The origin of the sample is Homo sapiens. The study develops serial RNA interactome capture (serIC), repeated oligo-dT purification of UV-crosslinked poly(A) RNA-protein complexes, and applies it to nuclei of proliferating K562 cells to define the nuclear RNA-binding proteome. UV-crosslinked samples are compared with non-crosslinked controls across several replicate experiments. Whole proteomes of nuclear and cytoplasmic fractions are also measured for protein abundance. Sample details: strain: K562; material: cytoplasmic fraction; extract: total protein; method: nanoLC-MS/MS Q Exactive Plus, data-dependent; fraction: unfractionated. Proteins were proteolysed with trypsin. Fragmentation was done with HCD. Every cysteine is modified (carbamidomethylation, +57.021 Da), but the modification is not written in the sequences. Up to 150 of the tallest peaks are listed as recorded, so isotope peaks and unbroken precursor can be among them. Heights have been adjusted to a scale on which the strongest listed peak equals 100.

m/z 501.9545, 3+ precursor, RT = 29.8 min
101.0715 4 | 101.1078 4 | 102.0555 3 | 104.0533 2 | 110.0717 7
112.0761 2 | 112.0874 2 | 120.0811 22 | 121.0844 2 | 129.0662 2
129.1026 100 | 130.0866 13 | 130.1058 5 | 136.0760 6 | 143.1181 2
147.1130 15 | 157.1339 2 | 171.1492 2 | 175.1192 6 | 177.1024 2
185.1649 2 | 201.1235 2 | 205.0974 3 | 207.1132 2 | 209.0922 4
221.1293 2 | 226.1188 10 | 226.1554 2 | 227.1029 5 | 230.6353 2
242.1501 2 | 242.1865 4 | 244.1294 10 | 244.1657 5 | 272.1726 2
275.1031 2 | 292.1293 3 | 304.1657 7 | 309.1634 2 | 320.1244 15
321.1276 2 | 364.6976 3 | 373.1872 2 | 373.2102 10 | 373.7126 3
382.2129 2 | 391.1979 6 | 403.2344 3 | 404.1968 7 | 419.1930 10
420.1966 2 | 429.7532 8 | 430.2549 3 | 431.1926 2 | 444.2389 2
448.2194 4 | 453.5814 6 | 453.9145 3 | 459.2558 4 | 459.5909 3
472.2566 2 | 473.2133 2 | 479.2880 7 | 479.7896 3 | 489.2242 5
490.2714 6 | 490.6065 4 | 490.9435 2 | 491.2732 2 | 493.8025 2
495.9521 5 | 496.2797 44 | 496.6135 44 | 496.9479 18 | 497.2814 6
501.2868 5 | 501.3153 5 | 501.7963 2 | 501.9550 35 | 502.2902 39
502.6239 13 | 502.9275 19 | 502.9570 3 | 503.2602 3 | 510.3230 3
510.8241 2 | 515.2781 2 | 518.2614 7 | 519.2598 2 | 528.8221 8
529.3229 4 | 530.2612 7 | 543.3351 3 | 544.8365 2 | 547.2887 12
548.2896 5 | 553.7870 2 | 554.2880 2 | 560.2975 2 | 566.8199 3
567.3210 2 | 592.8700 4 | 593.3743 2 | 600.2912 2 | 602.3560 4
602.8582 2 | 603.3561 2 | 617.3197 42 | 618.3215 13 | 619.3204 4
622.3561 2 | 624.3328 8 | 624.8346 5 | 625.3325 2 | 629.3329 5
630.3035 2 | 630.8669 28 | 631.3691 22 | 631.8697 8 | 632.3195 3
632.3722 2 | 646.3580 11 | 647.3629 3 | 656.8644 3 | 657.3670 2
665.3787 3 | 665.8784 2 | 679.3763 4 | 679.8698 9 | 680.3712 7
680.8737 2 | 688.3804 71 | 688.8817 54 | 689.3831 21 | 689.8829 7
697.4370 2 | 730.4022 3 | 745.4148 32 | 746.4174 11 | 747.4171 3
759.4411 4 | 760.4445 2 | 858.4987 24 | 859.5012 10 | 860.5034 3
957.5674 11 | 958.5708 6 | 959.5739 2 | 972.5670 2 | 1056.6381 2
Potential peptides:
- KN[Deamidated]GFVVLKGRPCK, 0.98
Modified residues: deamidation on N2
Theoretical neutral mass: 1502.8392 Da
Error: +1.7 ppm
Cleavages seen: 11 of 12
Observed mass: 1502.842 Da
Order not fixed by the main ion series: P11-C12
Fragment assignments:
mz,ion
101.11,a1
112.09,immonium R-17
120.08,immonium F
121.08,immonium F iso1
129.10,y1-18
130.09,y1-17
130.11,y1-18 iso1
147.11,y1
177.10,int GF-28
205.10,int GF
226.12,b2-18
227.10,b2-17
242.19,int LK
244.13,b2
304.17,int GFV
309.16,y5^2
320.12,int N[Deamidated]GF
321.13,int N[Deamidated]GF iso1
364.70,y6-17^2
373.21,y6^2
373.71,y6^2 iso1
403.23,int GFVV
404.20,y3
419.19,int N[Deamidated]GFV
420.20,int N[Deamidated]GFV iso1
429.75,y7^2
430.25,y7^2 iso1
431.19,b4-17
448.22,b4
459.26,y12^3
459.59,y12^3 iso1
479.29,y8^2
479.79,y8^2 iso1
495.95,precursor-18^3
496.28,precursor-17^3
496.61,precursor-17^3 iso1
496.95,precursor-17^3 iso2
497.28,precursor-17^3 iso3
501.96,precursor^3
502.29,precursor^3 iso1
502.62,precursor^3 iso2
502.96,precursor^3 iso3
528.82,y9^2
529.32,y9^2 iso1
530.26,b5-17
547.29,b5
548.29,b5 iso1
560.30,y4
600.29,y5-17
602.36,y10^2
602.86,y10^2 iso1
603.36,y10^2 iso2
617.32,y5
618.32,y5 iso1
619.32,y5 iso2
622.36,y11-17^2
629.33,b6-17
630.87,y11^2
631.37,y11^2 iso1
631.87,y11^2 iso2
632.37,y11^2 iso3
646.36,b6
647.36,b6 iso1
679.38,b12^2
679.87,y12-17^2
680.37,y12-17^2 iso1
680.87,y12-17^2 iso2
688.38,y12^2
688.88,y12^2 iso1
689.38,y12^2 iso2
689.88,y12^2 iso3
745.41,y6
746.42,y6 iso1
747.42,y6 iso2
759.44,b7
760.44,b7 iso1
858.50,y7
859.50,y7 iso1
860.50,y7 iso2
957.57,y8
958.57,y8 iso1
959.57,y8 iso2
1056.64,y9